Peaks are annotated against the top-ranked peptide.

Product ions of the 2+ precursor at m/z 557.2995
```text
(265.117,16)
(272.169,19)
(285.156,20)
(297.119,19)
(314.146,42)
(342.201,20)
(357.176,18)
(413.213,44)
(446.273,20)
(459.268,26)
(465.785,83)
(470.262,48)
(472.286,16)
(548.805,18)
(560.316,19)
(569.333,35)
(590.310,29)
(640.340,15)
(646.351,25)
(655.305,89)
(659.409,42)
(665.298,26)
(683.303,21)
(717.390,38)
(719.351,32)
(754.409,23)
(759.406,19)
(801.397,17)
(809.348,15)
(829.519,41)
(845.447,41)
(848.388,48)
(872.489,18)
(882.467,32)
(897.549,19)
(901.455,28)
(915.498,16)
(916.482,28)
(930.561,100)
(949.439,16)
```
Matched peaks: 342.201 (b3), 470.262 (b4), 569.333 (b5), 754.409 (b7), 882.467 (b8)
Call: IEVQVGQQVN - 0.75
Observed mass: 1112.584 Da

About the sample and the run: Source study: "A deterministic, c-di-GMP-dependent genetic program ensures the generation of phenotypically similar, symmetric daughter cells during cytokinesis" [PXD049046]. The sample is from Myxococcus xanthus. Sample conditions: material: cells; treatment: biotin 100 µM and cephalexin 35 µg/ml; time: 4 h; medium: 1% CTT liquid medium; extract: streptavidin enrichment of biotinylated proteins, on-bead tryptic digest. Peptides were produced with trypsin as the protease. Instrument: Orbitrap Exploris 480 (fragmentation by HCD).